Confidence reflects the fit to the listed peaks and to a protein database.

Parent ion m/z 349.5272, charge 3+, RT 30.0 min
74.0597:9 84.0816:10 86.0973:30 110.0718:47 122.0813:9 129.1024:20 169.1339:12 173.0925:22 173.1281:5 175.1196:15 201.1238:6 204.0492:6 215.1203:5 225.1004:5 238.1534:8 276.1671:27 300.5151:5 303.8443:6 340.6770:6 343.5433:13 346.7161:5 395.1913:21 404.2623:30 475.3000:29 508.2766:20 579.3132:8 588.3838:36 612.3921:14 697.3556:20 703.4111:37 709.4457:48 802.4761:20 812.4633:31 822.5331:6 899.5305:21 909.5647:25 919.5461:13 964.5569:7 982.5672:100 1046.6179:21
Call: M[Oxidation]PVDIAKTR
Confidence in the match: 0.99
Competing matches: -
Formula: C44H79N13O14S
Calculated monoisotopic mass: 1045.5590 Da
Mass error: +0.7 ppm
Explained intensity: 42%
Bond coverage: 8 of 8
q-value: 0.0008
Protein match: Mitochondrial 2-oxoglutarate/malate carrier protein (SLC25A11, Q02978)
Organism: Homo sapiens
Residues whose order the peaks leave open: none
Fragment ions: 74.06 immonium T | 84.08 immonium K-NH3 | 86.10 immonium L/I | 175.12 y1 | 238.15 y4++ | 276.17 y2 | 300.52 y8+++ | 395.19 b4-CH4SO | 404.26 y3 | 475.30 y4 | 508.28 b5-CH4SO | 579.31 b6-CH4SO | 588.38 y5 | 703.41 y6 | 802.48 y7 | 899.53 y8
Apparently also in the isolation window: HSLPPIARR (3+, m/z 349.55): 225.10 b2 | 612.39 y5 | 709.45 y6 | 822.53 y7 | 909.56 y8

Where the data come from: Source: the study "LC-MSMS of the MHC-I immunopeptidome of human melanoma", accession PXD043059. Organism: Homo sapiens. Conditions of this sample: extract: MHC class I immunoprecipitated peptides. Which protease was used? None; the peptides were measured undigested. Tandem mass spectra were obtained on orbitrap.